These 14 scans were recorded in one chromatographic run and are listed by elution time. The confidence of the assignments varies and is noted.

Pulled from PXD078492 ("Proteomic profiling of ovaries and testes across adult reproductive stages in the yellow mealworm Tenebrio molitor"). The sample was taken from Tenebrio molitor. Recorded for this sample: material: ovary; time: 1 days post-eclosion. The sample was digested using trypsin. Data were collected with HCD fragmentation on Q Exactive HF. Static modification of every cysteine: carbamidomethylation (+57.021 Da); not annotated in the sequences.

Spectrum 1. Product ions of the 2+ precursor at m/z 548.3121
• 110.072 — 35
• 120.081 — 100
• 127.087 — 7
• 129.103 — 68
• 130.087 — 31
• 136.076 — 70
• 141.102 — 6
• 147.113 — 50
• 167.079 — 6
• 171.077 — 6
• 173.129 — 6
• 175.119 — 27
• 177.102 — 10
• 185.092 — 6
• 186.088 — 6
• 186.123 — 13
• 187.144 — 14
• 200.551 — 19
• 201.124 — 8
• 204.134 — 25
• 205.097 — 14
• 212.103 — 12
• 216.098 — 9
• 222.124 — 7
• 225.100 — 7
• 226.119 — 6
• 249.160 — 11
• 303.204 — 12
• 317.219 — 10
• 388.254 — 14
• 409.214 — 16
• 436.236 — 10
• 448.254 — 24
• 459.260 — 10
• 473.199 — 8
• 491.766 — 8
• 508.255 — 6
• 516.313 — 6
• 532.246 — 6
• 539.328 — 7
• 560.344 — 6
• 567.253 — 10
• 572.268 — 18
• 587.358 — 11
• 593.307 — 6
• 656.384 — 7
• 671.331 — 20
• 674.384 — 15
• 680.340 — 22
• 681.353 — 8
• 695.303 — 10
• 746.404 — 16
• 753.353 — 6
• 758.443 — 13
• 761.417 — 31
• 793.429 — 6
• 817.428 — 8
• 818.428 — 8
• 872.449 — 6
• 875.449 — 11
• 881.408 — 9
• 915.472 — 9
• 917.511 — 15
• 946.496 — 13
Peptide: ISHGGDIIVGK
Estimated probability: 99%
Lower-ranked matches: n/a
Intensity explained: 33%
Order taken from the database: G4-D6
Peak annotations: 110.072: H immonium, 129.103: y1-H2O, 130.087: y1-NH3, 147.113: y1, 173.129: a2, 186.123: y2-H2O, 201.124: b2, 204.134: y2, 303.204: y3, 448.254: y9++, 491.766: y10++, 567.253: b6, 680.340: b7, 758.443: y8, 793.429: b8

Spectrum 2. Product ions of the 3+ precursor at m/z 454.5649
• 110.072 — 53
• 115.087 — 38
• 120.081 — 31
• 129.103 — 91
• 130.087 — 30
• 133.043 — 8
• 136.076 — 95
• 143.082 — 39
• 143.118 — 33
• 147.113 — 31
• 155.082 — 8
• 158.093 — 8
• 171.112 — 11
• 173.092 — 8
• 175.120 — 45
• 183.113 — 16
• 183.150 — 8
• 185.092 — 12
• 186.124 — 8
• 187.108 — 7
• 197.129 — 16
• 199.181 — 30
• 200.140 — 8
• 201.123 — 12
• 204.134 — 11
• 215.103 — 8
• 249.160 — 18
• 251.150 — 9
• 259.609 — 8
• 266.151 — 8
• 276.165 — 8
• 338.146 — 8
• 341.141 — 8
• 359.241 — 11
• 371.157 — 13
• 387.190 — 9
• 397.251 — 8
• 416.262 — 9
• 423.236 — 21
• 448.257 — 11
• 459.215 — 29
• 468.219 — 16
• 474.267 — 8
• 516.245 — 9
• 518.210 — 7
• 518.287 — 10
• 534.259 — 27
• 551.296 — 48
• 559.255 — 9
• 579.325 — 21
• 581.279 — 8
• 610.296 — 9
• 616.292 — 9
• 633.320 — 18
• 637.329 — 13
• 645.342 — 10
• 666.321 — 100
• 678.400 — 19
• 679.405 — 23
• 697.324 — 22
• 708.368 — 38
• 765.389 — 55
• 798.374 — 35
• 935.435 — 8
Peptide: unknown

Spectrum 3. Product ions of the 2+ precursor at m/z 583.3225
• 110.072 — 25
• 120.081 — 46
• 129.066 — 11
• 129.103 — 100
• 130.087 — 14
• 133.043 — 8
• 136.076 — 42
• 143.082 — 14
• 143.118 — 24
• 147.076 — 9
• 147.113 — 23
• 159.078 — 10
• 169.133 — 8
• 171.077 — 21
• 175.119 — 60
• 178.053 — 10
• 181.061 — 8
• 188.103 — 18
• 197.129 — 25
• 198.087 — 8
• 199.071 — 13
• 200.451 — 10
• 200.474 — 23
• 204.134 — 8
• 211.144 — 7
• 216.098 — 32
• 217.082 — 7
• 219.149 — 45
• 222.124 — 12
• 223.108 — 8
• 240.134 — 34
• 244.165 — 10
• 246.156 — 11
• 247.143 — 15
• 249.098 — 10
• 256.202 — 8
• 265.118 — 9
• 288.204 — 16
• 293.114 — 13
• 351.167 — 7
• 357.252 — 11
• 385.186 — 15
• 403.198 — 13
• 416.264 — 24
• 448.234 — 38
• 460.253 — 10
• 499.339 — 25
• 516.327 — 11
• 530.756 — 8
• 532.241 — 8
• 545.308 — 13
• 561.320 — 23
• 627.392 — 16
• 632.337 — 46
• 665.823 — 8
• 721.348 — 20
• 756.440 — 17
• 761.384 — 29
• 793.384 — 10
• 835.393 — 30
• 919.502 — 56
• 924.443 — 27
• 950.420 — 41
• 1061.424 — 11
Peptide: FVYEQPVKR
Estimated probability: 80%
Lower-ranked matches: n/a
Peak annotations: 120.081: F immonium, 136.076: Y immonium, 175.119: y1, 219.149: a2, 247.143: b2, 460.253: y7++, 499.339: y4, 627.392: y5, 756.440: y6, 919.502: y7

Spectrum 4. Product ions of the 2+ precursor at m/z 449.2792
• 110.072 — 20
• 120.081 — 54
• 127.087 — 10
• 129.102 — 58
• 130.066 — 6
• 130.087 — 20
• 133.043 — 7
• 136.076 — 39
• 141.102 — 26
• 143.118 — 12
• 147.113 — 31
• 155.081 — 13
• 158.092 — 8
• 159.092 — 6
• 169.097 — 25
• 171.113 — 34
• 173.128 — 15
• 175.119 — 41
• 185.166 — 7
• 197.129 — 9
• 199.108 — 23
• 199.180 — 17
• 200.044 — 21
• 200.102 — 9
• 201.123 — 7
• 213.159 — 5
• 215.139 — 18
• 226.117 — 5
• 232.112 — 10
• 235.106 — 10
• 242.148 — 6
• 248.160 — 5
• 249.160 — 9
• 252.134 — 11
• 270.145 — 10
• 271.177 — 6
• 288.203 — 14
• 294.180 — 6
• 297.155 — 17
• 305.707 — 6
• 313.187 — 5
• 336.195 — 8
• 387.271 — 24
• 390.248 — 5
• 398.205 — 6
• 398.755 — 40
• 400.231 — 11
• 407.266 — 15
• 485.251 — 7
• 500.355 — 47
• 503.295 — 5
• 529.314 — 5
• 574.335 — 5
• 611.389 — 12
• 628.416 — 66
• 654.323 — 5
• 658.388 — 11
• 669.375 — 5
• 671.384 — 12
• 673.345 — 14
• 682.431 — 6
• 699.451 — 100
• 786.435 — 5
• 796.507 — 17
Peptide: TPAQIVLR
Estimated probability: 98%
Lower-ranked matches: n/a
Intensity explained: 52%
Order taken from the database: none
Peak annotations: 141.102: internal PA-CO, 158.092: y1-NH3, 169.097: internal PA, 171.113: a2, 175.119: y1, 185.166: internal IV-CO, 199.108: b2, 200.102: internal AQ, 213.159: internal IV, 242.148: a3, 252.134: b3-H2O, 270.145: b3, 271.177: y2-NH3, 288.203: y2, 297.155: internal PAQ, 313.187: internal AQI, 387.271: y3, 398.205: b4, 398.755: y7++, 500.355: y4, 611.389: y5-NH3, 628.416: y5, 682.431: y6-NH3, 699.451: y6, 796.507: y7

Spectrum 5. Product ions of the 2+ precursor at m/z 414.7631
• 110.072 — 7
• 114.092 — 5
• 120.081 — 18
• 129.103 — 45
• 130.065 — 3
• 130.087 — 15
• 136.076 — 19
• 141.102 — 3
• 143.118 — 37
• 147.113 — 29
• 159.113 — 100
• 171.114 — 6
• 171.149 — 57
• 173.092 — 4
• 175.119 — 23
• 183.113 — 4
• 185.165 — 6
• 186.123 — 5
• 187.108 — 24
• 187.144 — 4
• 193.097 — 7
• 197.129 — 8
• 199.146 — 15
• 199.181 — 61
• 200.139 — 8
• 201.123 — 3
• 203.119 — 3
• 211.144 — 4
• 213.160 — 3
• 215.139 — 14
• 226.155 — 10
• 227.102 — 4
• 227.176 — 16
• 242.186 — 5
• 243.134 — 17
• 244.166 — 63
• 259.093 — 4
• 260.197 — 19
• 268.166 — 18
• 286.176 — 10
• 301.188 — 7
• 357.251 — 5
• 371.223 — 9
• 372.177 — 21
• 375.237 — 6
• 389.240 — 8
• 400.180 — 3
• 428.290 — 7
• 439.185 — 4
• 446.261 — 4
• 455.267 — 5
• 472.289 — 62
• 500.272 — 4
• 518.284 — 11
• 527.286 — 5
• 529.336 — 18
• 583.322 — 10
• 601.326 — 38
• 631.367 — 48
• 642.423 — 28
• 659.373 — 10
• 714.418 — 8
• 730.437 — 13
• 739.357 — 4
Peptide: SVITALPK
Estimated probability: 95%
Lower-ranked matches: n/a
Intensity explained: 36%
Order taken from the database: S1-V2
Peak annotations: 129.103: y1-H2O, 130.087: y1-NH3, 147.113: y1, 159.113: a2, 187.108: b2, 226.155: y2-H2O, 244.166: y2, 268.166: internal ITA-H2O, 286.176: internal ITA, 357.251: y3, 428.290: y4, 529.336: y5, 642.423: y6

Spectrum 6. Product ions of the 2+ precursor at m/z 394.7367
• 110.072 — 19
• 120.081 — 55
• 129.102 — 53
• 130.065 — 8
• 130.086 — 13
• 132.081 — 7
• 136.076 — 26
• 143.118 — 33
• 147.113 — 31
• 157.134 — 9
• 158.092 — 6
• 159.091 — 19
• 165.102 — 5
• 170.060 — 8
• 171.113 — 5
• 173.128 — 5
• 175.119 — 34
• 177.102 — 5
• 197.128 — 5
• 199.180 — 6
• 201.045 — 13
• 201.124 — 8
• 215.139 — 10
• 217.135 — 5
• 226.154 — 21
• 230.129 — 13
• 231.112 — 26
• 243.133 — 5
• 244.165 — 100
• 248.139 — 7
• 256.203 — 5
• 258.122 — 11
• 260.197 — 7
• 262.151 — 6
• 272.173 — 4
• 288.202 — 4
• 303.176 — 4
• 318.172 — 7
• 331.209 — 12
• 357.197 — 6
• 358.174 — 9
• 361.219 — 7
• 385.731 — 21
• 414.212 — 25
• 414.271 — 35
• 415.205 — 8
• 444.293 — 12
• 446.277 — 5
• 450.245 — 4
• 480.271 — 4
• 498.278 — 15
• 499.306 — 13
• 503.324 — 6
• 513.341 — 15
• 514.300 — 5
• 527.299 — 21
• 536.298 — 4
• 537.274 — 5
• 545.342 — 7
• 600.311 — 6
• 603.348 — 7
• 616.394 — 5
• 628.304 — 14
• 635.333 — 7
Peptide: QFVGLPK
Estimated probability: 85%
Lower-ranked matches: n/a
Intensity explained: 53%
Order taken from the database: Q1-F2, G4-L5
Peak annotations: 120.081: F immonium, 129.102: y1-H2O, 130.086: y1-NH3, 143.118: internal GL-CO, 147.113: y1, 171.113: internal GL, 226.154: y2-H2O, 244.165: y2, 248.139: a2, 258.122: b2-H2O, 357.197: b3-H2O, 358.174: b3-NH3, 385.731: prec-H2O++, 414.212: b4-H2O, 414.271: y4, 415.205: b4-NH3, 513.341: y5, 527.299: b5-H2O

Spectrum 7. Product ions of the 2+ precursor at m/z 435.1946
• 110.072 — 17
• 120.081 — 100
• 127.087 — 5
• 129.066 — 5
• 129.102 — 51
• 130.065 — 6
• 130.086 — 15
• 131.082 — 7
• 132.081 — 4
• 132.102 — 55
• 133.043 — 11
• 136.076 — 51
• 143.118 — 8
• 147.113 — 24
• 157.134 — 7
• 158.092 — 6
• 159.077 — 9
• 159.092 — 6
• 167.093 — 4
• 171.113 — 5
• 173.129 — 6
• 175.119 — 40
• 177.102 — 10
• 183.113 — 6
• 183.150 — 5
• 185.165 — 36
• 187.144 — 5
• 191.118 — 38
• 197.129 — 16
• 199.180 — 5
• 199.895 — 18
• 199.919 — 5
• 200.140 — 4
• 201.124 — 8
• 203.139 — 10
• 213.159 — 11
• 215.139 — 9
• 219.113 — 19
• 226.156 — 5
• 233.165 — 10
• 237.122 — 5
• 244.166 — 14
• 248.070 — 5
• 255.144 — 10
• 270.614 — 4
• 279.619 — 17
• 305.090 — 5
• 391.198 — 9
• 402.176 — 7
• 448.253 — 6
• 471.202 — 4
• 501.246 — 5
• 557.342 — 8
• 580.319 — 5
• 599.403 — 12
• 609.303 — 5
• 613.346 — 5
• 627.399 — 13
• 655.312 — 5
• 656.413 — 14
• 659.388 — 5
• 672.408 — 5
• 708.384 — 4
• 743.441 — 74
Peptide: none found

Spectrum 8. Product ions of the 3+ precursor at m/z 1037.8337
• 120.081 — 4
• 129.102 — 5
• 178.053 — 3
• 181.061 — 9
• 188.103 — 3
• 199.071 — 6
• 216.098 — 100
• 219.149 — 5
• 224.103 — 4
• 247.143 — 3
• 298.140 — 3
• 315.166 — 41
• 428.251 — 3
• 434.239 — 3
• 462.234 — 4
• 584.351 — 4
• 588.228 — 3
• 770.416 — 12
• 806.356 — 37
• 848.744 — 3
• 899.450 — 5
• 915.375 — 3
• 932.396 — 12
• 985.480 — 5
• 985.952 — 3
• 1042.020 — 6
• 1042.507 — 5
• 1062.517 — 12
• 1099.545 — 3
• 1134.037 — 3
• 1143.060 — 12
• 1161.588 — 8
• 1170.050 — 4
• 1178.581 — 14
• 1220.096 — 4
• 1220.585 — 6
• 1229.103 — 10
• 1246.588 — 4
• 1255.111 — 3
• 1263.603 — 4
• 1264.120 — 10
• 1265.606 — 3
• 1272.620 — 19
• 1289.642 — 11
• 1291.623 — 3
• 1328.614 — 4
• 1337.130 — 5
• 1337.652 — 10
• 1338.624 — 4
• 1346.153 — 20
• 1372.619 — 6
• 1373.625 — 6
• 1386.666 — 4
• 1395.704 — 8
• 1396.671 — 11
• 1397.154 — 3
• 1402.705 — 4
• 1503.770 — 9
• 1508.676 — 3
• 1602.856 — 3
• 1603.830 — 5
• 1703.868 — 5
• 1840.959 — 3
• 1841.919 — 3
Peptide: no confident match

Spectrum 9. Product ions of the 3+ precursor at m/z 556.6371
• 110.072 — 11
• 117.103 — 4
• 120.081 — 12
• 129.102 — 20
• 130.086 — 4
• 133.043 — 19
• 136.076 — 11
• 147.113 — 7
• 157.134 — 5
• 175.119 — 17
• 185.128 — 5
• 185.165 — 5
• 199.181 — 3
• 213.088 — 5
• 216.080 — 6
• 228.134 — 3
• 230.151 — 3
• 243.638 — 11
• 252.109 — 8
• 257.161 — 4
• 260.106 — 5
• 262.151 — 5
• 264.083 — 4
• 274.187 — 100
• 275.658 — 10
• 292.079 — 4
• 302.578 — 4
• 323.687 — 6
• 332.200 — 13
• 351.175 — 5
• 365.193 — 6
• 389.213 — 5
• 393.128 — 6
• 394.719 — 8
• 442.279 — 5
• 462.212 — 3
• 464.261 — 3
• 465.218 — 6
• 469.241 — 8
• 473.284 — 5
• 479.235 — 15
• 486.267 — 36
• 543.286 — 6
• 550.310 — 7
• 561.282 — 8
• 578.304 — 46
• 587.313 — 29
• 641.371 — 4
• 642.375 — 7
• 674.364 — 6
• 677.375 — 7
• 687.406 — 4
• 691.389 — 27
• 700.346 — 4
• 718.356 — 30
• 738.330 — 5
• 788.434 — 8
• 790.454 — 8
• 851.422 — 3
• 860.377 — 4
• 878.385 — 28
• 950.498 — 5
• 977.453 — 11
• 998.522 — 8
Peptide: IALADSVPDAKPIDSR
Estimated probability: 50%
Lower-ranked matches: n/a
Peak annotations: 157.134: a2, 175.119: y1, 185.128: b2, 262.151: y2, 587.313: y5, 998.522: y9
Looks chimeric with: LNHNVIVCMTPDVR (3+, m/z 556.62): 228.134: b2, 274.187: y2, 365.193: b3, 389.213: y3, 479.235: b4, 486.267: y4, 578.304: b5, 691.389: b6, 718.356: y6, 790.454: b7, 878.385: y7, 977.453: y8

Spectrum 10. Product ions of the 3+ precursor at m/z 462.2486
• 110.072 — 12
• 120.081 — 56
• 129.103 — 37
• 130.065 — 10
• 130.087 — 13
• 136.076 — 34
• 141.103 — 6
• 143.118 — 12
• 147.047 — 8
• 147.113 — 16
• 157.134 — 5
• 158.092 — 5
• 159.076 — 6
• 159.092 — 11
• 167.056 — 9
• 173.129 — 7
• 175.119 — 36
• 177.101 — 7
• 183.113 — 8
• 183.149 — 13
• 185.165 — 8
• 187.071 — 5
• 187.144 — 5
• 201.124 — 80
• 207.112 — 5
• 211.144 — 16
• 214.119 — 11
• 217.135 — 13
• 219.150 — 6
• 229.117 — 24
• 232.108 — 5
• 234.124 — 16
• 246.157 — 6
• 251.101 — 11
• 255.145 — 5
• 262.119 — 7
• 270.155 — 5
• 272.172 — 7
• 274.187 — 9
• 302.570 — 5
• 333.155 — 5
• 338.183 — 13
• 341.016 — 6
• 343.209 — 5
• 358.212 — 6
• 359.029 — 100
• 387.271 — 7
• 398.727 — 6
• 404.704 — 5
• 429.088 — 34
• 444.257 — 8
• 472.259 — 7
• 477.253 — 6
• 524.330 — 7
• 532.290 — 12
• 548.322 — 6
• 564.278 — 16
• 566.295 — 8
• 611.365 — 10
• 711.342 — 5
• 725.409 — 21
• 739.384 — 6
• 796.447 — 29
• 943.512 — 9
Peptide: none found

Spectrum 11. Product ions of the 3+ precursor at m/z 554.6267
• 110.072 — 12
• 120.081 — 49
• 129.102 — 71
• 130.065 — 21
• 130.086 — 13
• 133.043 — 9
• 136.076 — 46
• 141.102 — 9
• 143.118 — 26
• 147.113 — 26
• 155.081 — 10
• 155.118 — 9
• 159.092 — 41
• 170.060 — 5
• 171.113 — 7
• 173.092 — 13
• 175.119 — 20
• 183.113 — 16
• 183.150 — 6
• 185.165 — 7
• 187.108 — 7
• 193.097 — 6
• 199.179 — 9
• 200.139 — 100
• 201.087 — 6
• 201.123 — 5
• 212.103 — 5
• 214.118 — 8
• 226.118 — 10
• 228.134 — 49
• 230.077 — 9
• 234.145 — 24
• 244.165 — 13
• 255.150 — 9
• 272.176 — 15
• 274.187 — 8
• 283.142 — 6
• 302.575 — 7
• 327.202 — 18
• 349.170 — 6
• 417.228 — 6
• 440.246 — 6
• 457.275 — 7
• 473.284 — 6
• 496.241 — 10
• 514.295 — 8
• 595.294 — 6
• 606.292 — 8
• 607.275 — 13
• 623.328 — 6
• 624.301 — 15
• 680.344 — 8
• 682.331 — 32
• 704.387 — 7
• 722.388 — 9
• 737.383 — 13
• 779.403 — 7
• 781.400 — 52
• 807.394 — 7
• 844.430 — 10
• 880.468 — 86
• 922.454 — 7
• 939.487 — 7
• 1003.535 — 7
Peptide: QAIKPSNWLQFDSK
Estimated probability: 90%
Lower-ranked matches: n/a
Intensity explained: 28%
Order taken from the database: Q1-W8
Peak annotations: 120.081: F immonium, 129.102: y1-H2O, 130.086: y1-NH3, 147.113: y1, 159.092: W immonium, 234.145: y2, 349.170: y3, 496.241: y4, 606.292: y5-H2O, 607.275: y5-NH3, 624.301: y5, 722.388: b7-NH3, 737.383: y6

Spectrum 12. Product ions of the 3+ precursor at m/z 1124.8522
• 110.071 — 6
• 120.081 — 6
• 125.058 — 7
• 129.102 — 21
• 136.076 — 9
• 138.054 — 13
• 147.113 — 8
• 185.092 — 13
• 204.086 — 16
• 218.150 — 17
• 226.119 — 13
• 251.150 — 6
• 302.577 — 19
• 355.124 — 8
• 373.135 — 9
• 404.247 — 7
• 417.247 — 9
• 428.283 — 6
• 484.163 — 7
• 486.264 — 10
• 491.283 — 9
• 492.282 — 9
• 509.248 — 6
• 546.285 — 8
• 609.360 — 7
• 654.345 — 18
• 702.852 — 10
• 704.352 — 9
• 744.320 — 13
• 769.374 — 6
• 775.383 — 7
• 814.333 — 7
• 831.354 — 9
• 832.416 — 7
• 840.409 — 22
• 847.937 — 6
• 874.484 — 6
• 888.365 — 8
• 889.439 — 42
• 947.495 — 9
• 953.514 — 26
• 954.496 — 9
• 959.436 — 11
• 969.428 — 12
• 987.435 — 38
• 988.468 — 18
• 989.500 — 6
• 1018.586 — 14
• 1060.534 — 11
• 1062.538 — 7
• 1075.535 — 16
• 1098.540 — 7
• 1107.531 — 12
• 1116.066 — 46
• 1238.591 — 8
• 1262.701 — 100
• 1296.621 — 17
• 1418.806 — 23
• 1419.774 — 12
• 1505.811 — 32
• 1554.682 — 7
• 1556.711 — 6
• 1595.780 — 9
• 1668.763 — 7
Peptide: no peptide assigned

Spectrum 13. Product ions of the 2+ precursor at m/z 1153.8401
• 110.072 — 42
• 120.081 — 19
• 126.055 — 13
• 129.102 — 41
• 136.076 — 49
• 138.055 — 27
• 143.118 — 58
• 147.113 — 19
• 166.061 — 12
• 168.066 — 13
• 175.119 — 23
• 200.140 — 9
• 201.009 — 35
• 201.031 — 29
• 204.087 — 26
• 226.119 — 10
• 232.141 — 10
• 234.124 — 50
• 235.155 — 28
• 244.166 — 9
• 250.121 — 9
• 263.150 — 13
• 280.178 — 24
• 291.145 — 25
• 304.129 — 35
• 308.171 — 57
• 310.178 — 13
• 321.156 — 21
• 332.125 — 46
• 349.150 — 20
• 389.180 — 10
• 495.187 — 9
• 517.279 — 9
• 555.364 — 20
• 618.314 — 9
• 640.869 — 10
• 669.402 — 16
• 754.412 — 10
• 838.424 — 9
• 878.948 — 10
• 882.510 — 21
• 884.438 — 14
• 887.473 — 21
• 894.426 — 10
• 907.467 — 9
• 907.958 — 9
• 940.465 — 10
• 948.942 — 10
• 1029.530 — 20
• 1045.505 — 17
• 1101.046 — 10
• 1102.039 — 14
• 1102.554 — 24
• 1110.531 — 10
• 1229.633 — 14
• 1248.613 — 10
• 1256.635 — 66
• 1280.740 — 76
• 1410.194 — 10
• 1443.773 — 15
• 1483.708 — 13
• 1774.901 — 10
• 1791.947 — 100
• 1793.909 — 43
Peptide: none found

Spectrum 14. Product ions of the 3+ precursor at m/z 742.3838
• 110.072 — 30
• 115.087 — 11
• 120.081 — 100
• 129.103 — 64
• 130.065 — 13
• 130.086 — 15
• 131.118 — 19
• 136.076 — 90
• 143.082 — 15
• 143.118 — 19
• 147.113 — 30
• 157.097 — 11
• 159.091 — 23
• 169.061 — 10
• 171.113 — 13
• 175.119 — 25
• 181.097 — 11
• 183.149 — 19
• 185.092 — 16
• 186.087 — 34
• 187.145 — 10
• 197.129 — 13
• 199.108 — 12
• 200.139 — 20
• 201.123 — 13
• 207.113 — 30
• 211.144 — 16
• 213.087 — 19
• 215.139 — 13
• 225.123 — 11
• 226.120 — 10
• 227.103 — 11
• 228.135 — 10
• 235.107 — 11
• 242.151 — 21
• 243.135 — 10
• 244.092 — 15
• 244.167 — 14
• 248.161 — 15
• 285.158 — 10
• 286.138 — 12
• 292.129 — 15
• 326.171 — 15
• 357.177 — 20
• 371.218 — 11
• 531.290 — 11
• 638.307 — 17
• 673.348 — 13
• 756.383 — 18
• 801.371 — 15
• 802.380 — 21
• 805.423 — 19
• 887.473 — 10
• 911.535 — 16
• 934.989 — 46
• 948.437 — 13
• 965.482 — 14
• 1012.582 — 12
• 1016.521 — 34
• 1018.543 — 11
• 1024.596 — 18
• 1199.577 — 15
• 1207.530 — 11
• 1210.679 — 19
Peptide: IQDPPIEHDLYVSLEDITK
Estimated probability: 85%
Lower-ranked matches: n/a
Intensity explained: 30%
Order taken from the database: I1-Q2, P4-V12, S13-I17
Peak annotations: 110.072: H immonium, 129.103: y1-H2O, 130.086: y1-NH3, 136.076: Y immonium, 147.113: y1, 225.123: b2-NH3, 242.151: b2, 248.161: y2, 357.177: b3, 805.423: y7, 887.473: y8-NH3, 934.989: y16++
Looks chimeric with: HQFFLTLEPTTGIPLEVGAR (3+, m/z 742.74): 175.119: y1, 531.290: y5, 673.348: b5, 911.535: y9, 1012.582: y10, 1016.521: b8, 1210.679: y12